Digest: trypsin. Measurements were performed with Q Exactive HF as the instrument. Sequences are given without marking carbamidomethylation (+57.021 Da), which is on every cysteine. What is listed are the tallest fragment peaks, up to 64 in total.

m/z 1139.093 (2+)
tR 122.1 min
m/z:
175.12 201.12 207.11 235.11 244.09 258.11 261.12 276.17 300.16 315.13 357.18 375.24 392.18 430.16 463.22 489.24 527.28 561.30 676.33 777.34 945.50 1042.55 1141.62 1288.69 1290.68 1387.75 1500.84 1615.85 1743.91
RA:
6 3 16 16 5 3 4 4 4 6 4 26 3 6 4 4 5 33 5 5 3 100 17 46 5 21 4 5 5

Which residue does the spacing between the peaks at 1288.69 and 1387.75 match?
A residue mass of 99.07, that of valine (V), matches the observed gap of 99.06.

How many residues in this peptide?
22 amino acid residues.

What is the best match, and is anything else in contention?
AYLDAGADLVFVPGVLDADVTR, very strong

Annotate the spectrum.
175.12 [y(1)], 276.17 [y(2)], 375.24 [y(3)], 561.30 [y(5)], 676.33 [y(6)], 945.50 [y(9)], 1042.55 [y(10)], 1141.62 [y(11)], 1288.69 [y(12)], 1387.75 [y(13)], 1500.84 [y(14)], 1615.85 [y(15)], 1743.91 [y(17)], 235.11 [b(2)], 463.22 [b(4)], 777.34 [b(8)], 207.11 [a(2)], 201.12 [internal VT], 244.09 [internal DAG], 300.16 [internal LDA], 315.13 [internal DAGA], 357.18 [internal LDAG], 392.18 [internal YLD]

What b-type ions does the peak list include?
b2, b4 and b8.

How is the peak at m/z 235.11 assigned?
The ion at m/z 235.11 is b(2), corresponding to the first 2 residues (AY), charge 1+.

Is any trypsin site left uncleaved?
None.

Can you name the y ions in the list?
y1, y2, y3, y5, y6, y9, y10, y11, y12, y13, y14, y15 and y17.